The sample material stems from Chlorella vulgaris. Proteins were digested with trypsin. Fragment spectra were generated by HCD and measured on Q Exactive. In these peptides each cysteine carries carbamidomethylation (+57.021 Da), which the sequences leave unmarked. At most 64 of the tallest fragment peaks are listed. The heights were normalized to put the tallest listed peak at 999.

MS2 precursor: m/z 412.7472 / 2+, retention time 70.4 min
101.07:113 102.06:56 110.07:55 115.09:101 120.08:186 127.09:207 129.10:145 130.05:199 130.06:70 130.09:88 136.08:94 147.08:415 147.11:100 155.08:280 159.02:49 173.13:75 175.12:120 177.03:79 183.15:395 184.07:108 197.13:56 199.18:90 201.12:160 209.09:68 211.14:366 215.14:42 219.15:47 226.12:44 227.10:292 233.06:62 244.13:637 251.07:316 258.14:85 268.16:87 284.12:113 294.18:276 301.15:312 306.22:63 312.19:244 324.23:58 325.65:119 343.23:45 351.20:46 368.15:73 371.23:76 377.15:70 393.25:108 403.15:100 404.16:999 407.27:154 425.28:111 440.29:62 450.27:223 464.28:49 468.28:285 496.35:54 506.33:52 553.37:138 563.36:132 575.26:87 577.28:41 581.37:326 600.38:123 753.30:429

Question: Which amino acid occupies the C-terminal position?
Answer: Glutamine [Q].

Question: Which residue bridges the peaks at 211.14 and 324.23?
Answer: Gap of 113.09 observed, consistent with residue mass 113.08 for leucine or isoleucine (L/I).

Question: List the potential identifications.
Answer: LPITVGPQ 0.99

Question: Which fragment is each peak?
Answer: 101.07 (imm(Q)); 130.05 (y1-NH3); 147.08 (y1); 183.15 (a2); 211.14 (b2); 226.12 (y2-H2O); 227.10 (y2-NH3); 244.13 (y2); 258.14 (internal-TVG); 284.12 (y3-NH3); 294.18 (internal-PIT-H2O); 301.15 (y3); 306.22 (b3-H2O); 312.19 (internal-PIT); 324.23 (b3); 371.23 (internal-ITVG); 407.27 (b4-H2O); 425.28 (b4); 468.28 (internal-PITVG); 506.33 (b5-H2O); 553.37 (a6); 563.36 (b6-H2O); 581.37 (b6)